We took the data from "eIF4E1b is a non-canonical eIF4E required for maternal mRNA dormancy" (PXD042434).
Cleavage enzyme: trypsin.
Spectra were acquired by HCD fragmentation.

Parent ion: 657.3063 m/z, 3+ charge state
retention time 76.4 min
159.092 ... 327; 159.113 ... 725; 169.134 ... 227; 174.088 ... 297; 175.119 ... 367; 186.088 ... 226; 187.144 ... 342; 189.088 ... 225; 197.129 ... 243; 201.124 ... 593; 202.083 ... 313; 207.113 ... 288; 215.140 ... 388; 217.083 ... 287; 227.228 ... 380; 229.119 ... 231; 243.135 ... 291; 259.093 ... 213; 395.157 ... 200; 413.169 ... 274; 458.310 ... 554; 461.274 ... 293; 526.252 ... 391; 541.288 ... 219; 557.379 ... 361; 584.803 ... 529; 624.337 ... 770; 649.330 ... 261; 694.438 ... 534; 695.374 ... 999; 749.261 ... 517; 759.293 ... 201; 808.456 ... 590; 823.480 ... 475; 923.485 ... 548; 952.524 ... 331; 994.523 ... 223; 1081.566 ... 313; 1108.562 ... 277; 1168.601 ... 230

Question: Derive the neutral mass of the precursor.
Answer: Computed: 1968.897 Da. Method: (m/z − 1.00728) × 3.

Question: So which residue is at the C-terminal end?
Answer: Lysine, i.e. K.

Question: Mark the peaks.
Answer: 461.274 -> y4+ | 624.337 -> y5+ | 695.374 -> y6+ | 808.456 -> y7+ | 923.485 -> y8+ | 994.523 -> y9+ | 1108.562 -> y10+ | 202.083 -> b2+ | 749.261 -> b7+ | 174.088 -> a2+

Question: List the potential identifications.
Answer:
  NSTSEDDINADLAYNSLK | very high, 99%

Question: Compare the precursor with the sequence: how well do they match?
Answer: From the calculated m/z, 657.3044, an error of +3.0 ppm follows.

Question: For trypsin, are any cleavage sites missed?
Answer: None were missed.

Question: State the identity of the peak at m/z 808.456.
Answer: mz=808.456; ion=y7+; description=the last 7 residues (LAYNSLK), charge 1+